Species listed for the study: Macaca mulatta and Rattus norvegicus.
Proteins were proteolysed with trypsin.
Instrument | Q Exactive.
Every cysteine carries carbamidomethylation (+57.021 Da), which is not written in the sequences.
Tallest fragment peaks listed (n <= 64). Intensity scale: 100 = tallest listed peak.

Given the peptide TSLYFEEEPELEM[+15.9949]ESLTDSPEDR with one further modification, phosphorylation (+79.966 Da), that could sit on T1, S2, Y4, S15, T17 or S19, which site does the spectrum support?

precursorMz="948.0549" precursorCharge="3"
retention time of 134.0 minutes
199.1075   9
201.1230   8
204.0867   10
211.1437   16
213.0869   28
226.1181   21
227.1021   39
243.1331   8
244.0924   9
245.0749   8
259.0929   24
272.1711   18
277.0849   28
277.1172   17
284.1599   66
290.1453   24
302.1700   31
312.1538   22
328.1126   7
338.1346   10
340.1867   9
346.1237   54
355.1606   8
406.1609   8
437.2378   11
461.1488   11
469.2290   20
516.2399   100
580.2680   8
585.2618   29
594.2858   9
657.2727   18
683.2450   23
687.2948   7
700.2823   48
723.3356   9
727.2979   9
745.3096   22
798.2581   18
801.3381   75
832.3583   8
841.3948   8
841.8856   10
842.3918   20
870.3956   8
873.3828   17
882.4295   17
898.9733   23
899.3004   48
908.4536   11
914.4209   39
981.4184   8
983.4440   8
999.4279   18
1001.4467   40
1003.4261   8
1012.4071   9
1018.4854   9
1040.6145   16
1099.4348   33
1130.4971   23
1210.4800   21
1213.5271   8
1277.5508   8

Localization to S19 is in line with y5 at 683.2450 and y6 at 798.2581; localization to T17 is not. y5 at 683.2450, y6 at 798.2581 and y7 at 899.3004 can be matched with the modification on S19, but not with it on S15. y5 at 683.2450, y7 at 899.3004 and y9 at 1099.4348 can be explained by S19 but not by Y4. The position is S19, as in TSLYFEEEPELEM[+15.9949]ESLTDS[+79.9663]PEDR.

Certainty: confident, 99%
Annotation:
| m/z | ion |
|---|---|
| 516.2399 | y4 |
| 801.3381 | y7-98 |
| 284.1599 | b3-18 |
| 899.3004 | y7 |
| 700.2823 | y6-98 |
| 1001.4467 | y9-98 |
| 227.1021 | int. EP |
| 914.4209 | y8-98 |
| 1099.4348 | y9 |
| 302.1700 | b3 |
| 585.2618 | y5-98 |
| 277.0849 | int. EM[+15.9949] |
| 259.0929 | int. EE |
| 290.1453 | y2 |
| 1130.4971 | y10-98 |
| 683.2450 | y5 |
| 745.3096 | int. PELEM[+15.9949]E |
| 1210.4800 | y10-18 |
| 469.2290 | int. EPEL |
| 842.3918 | a7 |
| 999.4279 | b8 |
| 798.2581 | y6 |
| 873.3828 | y15-98^2 |
| 277.1172 | int. FE |
| 199.1075 | int. EP-28 |
| 1012.4071 | y8 |
| 594.2858 | b5-18 |
| 723.3356 | b6-18 |
| 340.1867 | int. PEL |
| 870.3956 | b7 |
| 406.1609 | int. FEE |
| 981.4184 | b8-18 |
| 201.1230 | int. SL |
| 243.1331 | int. EL |
| 245.0749 | int. ED |
| 1277.5508 | y11-98 |